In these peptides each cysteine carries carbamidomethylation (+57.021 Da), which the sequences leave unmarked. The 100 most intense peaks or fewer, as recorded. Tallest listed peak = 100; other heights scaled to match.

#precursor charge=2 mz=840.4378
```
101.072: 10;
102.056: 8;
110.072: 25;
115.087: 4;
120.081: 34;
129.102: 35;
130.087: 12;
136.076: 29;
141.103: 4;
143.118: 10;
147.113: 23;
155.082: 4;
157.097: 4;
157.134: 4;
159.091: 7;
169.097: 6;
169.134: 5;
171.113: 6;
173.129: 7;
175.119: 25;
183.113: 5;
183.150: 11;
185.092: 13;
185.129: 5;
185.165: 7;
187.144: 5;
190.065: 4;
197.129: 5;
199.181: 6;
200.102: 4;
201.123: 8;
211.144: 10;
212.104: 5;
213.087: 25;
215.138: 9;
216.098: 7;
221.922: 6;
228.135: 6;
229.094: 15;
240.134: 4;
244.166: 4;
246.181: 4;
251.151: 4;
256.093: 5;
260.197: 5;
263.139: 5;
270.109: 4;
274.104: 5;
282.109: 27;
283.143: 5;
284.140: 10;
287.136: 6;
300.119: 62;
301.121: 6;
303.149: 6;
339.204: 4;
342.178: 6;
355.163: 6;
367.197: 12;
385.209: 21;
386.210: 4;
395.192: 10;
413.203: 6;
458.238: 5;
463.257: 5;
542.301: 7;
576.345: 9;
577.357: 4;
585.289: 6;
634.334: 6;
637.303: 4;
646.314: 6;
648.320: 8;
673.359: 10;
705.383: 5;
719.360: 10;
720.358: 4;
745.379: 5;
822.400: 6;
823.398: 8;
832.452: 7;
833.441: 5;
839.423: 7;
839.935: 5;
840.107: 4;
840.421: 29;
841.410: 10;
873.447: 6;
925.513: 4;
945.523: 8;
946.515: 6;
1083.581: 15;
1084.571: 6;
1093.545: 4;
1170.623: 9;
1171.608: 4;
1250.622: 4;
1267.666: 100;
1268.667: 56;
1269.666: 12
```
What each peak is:
y1 +R	175.119
y5	646.314
y6 +V	745.379
y7 +Q	873.447
y9 +PI	1083.581
y9++	542.301
y10 +S	1170.623
y11 +P	1267.666
y11++	634.334
b2 +PD	213.087
b3 +S	300.119
b4 +I	413.203
y11-NH3	1250.622
b3-H2O	282.109
b4-H2O	395.192
a2	185.092
a4	385.209
internal PIQ	339.204
imm. Q	101.072
imm. E	102.056
b3 isotope	301.121
a4 isotope	386.210
y11 isotope	1268.667
y11 2nd isotope	1269.666
Sequence: PDSIPSPIQVIENDR 99%
Chemical formula: C72H118N20O26 | Calculated monoisotopic mass: 1678.8526 Da | Precursor mass error: +5.0 ppm | From protein: Protein transport protein Sec24D (SEC24D, O94855) | Protein positions: 261-275 | Stretches of unproven order: P1-D2, P7-I8, I11-D14

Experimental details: The sample analysed here came from Homo sapiens. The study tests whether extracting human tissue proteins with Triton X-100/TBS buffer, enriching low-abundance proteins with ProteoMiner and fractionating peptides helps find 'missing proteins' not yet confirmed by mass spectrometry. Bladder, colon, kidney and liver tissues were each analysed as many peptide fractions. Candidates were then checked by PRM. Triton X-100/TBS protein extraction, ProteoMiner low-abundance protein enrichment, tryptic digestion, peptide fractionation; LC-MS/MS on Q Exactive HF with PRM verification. Experimental condition: material: liver tissue; method: LC-MS/MS, Q Exactive HF. Ion dissociation was performed by HCD.